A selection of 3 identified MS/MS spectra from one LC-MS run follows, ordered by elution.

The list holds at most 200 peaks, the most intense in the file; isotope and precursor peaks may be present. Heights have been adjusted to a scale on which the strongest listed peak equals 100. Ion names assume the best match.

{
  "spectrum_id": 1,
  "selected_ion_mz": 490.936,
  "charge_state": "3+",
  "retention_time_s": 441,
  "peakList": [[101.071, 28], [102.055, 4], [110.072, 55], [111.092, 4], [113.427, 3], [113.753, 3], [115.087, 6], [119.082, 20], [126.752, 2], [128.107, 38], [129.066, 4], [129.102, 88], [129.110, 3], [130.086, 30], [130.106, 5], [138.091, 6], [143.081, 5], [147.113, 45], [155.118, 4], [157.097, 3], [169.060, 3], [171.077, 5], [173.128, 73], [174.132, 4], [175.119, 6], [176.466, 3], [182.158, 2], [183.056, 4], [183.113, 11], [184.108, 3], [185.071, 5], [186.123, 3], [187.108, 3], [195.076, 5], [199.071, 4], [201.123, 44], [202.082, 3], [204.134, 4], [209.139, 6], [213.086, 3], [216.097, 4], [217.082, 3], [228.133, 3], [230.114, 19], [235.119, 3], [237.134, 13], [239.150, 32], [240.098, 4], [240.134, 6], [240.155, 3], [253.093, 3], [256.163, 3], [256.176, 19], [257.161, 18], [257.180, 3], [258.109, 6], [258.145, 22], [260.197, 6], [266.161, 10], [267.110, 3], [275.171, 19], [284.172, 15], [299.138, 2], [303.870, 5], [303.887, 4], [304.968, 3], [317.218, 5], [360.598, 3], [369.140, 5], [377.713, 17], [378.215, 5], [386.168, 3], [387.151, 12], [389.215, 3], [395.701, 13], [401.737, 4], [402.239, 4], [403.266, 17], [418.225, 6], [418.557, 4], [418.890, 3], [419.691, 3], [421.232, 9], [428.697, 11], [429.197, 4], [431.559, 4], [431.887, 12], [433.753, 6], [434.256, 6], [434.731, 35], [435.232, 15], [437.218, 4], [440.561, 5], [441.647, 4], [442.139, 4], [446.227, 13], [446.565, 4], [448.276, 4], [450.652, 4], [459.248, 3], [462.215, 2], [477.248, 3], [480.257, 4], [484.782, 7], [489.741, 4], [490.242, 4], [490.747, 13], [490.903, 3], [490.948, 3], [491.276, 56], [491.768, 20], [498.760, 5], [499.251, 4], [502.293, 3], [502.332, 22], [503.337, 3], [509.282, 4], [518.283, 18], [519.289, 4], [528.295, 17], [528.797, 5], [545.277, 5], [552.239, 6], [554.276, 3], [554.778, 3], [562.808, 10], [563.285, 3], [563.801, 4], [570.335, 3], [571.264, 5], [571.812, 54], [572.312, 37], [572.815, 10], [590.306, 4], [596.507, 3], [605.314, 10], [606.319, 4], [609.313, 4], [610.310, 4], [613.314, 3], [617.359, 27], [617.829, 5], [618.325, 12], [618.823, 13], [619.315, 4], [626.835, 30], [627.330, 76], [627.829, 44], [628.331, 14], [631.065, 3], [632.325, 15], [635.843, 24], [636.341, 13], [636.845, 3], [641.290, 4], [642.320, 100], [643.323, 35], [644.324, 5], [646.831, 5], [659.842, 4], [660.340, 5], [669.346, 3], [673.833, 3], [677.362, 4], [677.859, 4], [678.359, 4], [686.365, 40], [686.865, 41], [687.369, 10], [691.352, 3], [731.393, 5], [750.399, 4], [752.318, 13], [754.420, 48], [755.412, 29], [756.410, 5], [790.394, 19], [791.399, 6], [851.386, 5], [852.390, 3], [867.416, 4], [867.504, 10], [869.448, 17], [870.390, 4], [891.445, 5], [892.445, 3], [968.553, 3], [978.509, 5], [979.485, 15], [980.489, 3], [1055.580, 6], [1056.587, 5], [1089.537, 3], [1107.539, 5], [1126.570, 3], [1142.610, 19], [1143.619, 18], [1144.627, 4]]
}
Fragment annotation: 147.113 = y1 +K, 275.171 = y2 +Q, 138.091 = y2^2+, 403.266 = y3 +K, 502.332 = y4 +V, 617.359 = y5 +D, 754.420 = y6 +H, 377.713 = y6^2+, 867.504 = y7 +I, 434.256 = y7^2+, 968.553 = y8 +T, 484.782 = y8^2+, 1055.580 = y9 +S, 528.295 = y9^2+, 1142.610 = y10 +S, 571.812 = y10^2+, 635.843 = y11^2+ +Q, 686.365 = y12^2+ +T, 201.123 = b2 +VT, 129.102 = y1-H2O, 130.086 = y1-NH3, 257.161 = y2-H2O, 258.145 = y2-NH3, 562.808 = y10-H2O^2+, 626.835 = y11-H2O^2+, 627.330 = y11-NH3^2+, 677.362 = y12-H2O^2+, 183.113 = b2-H2O, 590.306 = b11-NH3^2+, 173.128 = a2, 216.097 = int QS, 230.114 = int TQ, 253.093 = int HD, 480.257 = int HDVK, 101.071 = imm Q, 110.072 = imm H, 130.106 = y1-H2O isotope, 174.132 = a2 isotope, 378.215 = y6^2+ isotope, 503.337 = y4 isotope, 528.797 = y9^2+ isotope, 572.312 = y10^2+ isotope, 572.815 = y10^2+ 2nd isotope, 627.829 = y11-NH3^2+ isotope, 628.331 = y11-NH3^2+ 2nd isotope, 636.341 = y11^2+ isotope, 636.845 = y11^2+ 2nd isotope, 677.859 = y12-H2O^2+ isotope, 678.359 = y12-H2O^2+ 2nd isotope, 686.865 = y12^2+ isotope, 687.369 = y12^2+ 2nd isotope, 1056.587 = y9 isotope, 1143.619 = y10 isotope, 1144.627 = y10 2nd isotope
Candidates, best first:
#1 VTQSSTIHDVKQK (almost certain, 99%)
Formula: C62H107N19O22; Calculated monoisotopic mass: 1469.7838 Da; From protein: Trans-2,3-enoyl-CoA reductase-like (TECRL, Q5HYJ1)

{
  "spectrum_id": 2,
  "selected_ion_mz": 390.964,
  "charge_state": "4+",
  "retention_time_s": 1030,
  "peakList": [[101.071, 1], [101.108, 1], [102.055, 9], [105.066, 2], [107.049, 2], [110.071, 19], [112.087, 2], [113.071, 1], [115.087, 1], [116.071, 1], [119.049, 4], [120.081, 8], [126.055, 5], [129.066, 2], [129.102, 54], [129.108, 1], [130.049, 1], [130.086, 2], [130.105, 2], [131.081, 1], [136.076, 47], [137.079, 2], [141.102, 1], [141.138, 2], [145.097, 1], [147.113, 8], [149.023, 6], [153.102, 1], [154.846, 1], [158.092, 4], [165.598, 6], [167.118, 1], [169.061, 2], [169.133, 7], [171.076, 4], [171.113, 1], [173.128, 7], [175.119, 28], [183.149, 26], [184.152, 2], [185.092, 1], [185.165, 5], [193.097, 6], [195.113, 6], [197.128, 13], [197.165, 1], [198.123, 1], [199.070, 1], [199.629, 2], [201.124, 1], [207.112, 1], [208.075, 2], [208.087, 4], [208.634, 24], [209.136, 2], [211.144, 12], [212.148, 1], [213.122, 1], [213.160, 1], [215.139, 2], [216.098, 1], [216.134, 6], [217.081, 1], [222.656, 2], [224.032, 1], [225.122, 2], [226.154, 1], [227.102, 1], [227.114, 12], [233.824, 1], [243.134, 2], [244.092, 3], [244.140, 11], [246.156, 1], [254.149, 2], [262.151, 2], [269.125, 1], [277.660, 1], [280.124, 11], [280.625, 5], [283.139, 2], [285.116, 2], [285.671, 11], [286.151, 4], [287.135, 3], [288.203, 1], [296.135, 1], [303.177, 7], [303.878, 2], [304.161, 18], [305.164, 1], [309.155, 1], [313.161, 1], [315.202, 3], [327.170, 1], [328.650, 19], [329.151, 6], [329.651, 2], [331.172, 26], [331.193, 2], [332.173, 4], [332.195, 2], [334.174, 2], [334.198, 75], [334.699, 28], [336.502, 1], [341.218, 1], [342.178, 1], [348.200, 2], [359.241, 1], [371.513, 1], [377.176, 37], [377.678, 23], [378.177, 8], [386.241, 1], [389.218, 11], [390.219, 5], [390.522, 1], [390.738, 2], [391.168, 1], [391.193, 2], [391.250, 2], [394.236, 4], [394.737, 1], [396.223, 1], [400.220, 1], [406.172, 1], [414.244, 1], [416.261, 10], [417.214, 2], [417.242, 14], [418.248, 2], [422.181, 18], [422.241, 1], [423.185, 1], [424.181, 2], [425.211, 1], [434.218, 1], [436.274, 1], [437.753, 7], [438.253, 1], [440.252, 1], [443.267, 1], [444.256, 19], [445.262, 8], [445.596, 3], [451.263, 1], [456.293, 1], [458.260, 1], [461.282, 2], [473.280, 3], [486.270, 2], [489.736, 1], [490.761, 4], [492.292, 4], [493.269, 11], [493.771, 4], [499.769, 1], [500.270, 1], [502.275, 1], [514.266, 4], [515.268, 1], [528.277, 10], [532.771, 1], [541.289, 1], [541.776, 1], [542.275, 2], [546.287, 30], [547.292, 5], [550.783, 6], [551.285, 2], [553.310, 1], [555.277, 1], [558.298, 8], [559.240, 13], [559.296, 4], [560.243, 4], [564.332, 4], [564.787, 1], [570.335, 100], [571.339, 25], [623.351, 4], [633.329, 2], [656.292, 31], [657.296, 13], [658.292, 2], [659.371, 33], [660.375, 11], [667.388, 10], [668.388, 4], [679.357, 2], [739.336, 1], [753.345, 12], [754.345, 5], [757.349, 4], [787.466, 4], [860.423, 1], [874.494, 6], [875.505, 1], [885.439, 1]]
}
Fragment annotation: 175.119 = y1 +R, 304.161 = y2 +E, 417.242 = y3 +I, 546.287 = y4 +E, 659.371 = y5 +I, 787.466 = y6 +K, 394.236 = y6^2+, 874.494 = y7 +S, 437.753 = y7^2+, 502.275 = y8^2+ +E, 244.140 = b2 +SR, 331.172 = b3 +S, 444.256 = b4 +L, 558.298 = b5 +N, 158.092 = y1-NH3, 286.151 = y2-H2O, 287.135 = y2-NH3, 400.220 = y3-NH3, 528.277 = y4-H2O, 493.269 = y8-H2O^2+, 550.783 = y9-NH3^2+, 227.114 = b2-NH3, 313.161 = b3-H2O, 757.349 = b7-NH3, 885.439 = b8-NH3, 499.769 = b9-NH3^2+, 303.177 = a3, 416.261 = a4, 458.260 = int ESKI, 101.108 = imm K, 102.055 = imm E, 112.087 = imm R-NH3, 305.164 = y2 isotope, 332.173 = b3 isotope, 394.737 = y6^2+ isotope, 418.248 = y3 isotope, 438.253 = y7^2+ isotope, 445.262 = b4 isotope, 493.771 = y8-H2O^2+ isotope, 500.270 = b9-NH3^2+ isotope, 547.292 = y4 isotope, 551.285 = y9-NH3^2+ isotope, 660.375 = y5 isotope, 875.505 = y7 isotope
Candidates, best first:
#1 SRSLNESKIEIER (almost certain, 99%)
Formula: C64H113N21O24; Calculated monoisotopic mass: 1559.8267 Da; From protein: Desmoplakin (DSP, P15924)

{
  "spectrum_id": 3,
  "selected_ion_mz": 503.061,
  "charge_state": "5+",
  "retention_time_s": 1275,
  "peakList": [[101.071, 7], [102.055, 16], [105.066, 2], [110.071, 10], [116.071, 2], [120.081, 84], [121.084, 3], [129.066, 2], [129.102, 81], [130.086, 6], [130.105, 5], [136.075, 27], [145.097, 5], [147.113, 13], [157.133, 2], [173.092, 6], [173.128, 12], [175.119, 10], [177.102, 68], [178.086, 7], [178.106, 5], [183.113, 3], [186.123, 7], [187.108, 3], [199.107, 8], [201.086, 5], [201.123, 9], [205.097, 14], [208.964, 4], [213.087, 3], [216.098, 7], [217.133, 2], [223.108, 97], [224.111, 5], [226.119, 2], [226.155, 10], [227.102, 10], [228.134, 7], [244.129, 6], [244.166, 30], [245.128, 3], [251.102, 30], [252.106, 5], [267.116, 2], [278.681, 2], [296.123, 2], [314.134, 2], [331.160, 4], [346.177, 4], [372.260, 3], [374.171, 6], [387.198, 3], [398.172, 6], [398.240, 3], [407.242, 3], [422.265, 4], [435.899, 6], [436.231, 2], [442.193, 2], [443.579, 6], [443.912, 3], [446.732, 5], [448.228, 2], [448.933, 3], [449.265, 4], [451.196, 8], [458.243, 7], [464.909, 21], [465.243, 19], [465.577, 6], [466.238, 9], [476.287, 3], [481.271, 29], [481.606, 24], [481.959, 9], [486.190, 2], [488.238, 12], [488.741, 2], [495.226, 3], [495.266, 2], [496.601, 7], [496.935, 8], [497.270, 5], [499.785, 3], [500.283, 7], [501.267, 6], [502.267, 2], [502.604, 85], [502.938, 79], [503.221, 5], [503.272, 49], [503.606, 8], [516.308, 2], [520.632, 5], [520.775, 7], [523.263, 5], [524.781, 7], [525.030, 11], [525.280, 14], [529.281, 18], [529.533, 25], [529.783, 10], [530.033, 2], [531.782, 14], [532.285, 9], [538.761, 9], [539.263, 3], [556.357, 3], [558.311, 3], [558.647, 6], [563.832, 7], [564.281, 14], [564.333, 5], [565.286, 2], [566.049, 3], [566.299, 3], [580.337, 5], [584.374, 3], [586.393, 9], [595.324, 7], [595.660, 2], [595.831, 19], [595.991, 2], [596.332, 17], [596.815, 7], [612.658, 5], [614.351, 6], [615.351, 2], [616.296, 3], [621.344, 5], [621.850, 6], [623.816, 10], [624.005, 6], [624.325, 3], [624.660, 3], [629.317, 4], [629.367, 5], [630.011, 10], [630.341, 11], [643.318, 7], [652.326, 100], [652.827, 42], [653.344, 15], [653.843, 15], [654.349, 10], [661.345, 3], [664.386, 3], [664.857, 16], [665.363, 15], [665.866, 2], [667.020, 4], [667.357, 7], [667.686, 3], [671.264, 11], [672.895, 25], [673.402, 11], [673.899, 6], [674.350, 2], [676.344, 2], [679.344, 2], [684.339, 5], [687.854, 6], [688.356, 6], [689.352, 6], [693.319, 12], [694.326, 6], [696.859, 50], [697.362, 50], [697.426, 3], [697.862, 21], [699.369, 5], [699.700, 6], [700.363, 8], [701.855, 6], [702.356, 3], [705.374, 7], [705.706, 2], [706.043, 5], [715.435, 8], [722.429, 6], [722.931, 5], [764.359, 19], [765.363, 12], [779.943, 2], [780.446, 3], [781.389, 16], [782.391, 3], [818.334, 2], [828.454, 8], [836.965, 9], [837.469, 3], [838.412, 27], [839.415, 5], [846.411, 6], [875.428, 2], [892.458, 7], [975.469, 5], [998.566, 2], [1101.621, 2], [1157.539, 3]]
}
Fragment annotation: 147.113 = y1 +K, 244.166 = y2 +P, 372.260 = y3 +K, 586.393 = y5 +TL, 715.435 = y6 +E, 422.265 = y7^2+ +K, 516.308 = y9^2+ +ST, 580.337 = y10^2+ +Q, 672.895 = y12^2+ +GK, 448.933 = y12^3+, 722.429 = y13^2+ +V, 481.959 = y13^3+, 779.943 = y14^2+ +D, 836.965 = y15^2+ +N, 558.311 = y15^3+, 630.011 = y17^3+ +SQ, 705.374 = y19^3+ +PE, 251.102 = b2 +SY, 398.172 = b3 +F, 495.226 = b4 +P, 129.102 = y1-H2O, 130.086 = y1-NH3, 226.155 = y2-H2O, 697.426 = y6-H2O, 664.386 = y12-NH3^2+, 828.454 = y15-NH3^2+, 223.108 = a2, 296.123 = int PES-H2O, 314.134 = int PES, 374.171 = int FPE, 442.193 = int PESQ, 671.264 = int PESQND, 101.071 = imm Q, 102.055 = imm E, 120.081 = imm F, 136.075 = imm Y, 121.084 = imm F isotope, 130.105 = y1-H2O isotope, 224.111 = a2 isotope, 252.106 = b2 isotope, 449.265 = y12^3+ isotope, 630.341 = y17^3+ isotope, 673.402 = y12^2+ isotope, 673.899 = y12^2+ 2nd isotope, 705.706 = y19^3+ isotope, 706.043 = y19^3+ 2nd isotope, 722.931 = y13^2+ isotope, 780.446 = y14^2+ isotope, 837.469 = y15^2+ isotope
Candidates, best first:
#1 SYFPESQNDVGKQSTKETLKPK (almost certain, 99%)
Formula: C110H175N29O38; Calculated monoisotopic mass: 2510.2653 Da; From protein: Ankyrin-3 (ANK3, Q12955)

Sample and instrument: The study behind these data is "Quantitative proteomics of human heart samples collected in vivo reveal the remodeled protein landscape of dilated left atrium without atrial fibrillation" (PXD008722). The sample under study is from Homo sapiens. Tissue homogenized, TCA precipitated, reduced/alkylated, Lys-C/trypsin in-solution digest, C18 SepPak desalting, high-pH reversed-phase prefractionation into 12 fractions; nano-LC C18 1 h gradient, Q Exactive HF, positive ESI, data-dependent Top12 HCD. Recorded for this sample: material: right atrium biopsy; clinical group: mitral valve regurgitation; fraction: 8. The enzyme used for digestion was trypsin. The data were collected using HCD fragmentation.